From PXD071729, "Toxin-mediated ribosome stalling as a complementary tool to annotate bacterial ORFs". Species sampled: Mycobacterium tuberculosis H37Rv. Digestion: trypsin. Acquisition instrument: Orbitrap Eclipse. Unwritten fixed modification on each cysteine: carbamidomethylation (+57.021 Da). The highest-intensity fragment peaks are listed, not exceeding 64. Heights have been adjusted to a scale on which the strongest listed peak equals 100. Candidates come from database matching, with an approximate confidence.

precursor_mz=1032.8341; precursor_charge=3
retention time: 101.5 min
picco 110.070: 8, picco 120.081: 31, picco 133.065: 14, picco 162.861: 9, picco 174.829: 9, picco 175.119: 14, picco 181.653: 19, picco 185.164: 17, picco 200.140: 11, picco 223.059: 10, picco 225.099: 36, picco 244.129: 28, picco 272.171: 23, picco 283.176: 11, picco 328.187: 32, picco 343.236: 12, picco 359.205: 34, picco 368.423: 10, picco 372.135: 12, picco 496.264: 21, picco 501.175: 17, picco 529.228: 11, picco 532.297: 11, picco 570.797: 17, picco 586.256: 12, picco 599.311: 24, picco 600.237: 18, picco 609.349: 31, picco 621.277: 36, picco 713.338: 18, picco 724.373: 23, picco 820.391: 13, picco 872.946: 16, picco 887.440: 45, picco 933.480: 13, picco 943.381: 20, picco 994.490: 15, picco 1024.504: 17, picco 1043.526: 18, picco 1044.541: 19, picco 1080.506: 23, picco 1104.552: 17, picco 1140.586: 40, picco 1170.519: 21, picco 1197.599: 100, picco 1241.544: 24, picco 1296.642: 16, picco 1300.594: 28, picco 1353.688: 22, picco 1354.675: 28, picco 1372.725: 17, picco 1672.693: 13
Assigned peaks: {"y1": 175.12, "y2": 272.17, "y3": 359.21, "y4": 496.26, "y5": 609.35, "y6": 724.37, "y7": 887.44, "y9": 1043.53, "y10": 1140.59, "y10(2+)": 570.80, "y11": 1197.60, "y11(2+)": 599.31, "y13": 1353.69, "b2": 225.10, "b3": 372.14, "b4": 501.18, "b5": 600.24, "b6": 713.34, "b8": 943.38, "b10": 1170.52, "b11": 1241.54, "b11(2+)": 621.28, "y26-NH3(2+)": 1354.68, "VLD internal": 328.19, "imm H": 110.07, "imm F": 120.08}
ID: SHM[Oxidation]EVLDDLNAIGFANGVGPGVYDIHSPR, probability 0.99
PTMs: oxidation on M3; Molecular formula: C135H206N38O44S; Matched intensity: 64%; Bonds covered: 19 of 28; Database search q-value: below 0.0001; From protein: 5-methyltetrahydropteroyltriglutamate--homocysteine methyltransferase (metE, P9WK07); Protein positions: 675-703; Neutral mass: 3095.480 Da